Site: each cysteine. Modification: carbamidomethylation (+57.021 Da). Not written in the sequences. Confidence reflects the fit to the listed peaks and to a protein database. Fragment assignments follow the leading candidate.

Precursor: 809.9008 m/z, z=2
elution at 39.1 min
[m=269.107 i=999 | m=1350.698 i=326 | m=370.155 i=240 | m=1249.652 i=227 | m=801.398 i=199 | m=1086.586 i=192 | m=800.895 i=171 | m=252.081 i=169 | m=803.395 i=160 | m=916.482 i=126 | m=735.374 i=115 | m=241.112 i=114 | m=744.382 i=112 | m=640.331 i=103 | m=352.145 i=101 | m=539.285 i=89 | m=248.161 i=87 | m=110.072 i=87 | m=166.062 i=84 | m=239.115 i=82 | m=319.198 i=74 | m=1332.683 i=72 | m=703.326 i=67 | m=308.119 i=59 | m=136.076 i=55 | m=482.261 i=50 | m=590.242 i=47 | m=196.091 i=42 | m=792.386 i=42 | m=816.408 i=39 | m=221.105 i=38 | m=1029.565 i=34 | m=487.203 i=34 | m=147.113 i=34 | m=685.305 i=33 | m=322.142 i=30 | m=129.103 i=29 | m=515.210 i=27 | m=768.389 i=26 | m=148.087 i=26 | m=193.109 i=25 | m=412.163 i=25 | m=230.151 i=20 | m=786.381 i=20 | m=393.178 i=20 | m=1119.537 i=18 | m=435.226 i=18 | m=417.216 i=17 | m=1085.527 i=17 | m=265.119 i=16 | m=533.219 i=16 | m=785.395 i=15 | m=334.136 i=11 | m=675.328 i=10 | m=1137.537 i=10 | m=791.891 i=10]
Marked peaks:
110.072  Imm-H
129.103  y1-18
136.076  Imm-Y
147.113  y1
221.105  internal HT-18
230.151  y2-18
239.115  internal HT
241.112  a2
248.161  y2
265.119  internal TY
269.107  b2
319.198  y3
322.142  internal TYG
352.145  b3-18
370.155  b3
393.178  internal TGYA
435.226  internal TYGI
482.261  y4
515.210  b4-18
533.219  b4
539.285  y5
590.242  b5
640.331  y6
675.328  a6
703.326  b6
735.374  y13-18^2
744.382  y13^2
800.895  prec-18^2
801.398  prec-18^2 13C
803.395  y7
816.408  b7
916.482  y8
1029.565  y9
1086.586  y10
1119.537  b10-18
1137.537  b10
1249.652  y11
1332.683  y12-18
1350.698  y12
Putative peptide: MHTYGIIYTGYATK
ID confidence: very strong, 99%
Other contenders: none close
Precursor error: +0.6 ppm; Protein match: Fibronectin type 3 and ankyrin repeat domains protein 1 (FANK1, Q8TC84); Species: Homo sapiens; Neutral mass: 1617.787 Da; Order not shown by the fragments: none

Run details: Organism: Homo sapiens. The enzyme used for digestion was trypsin. The method of fragmentation was HCD.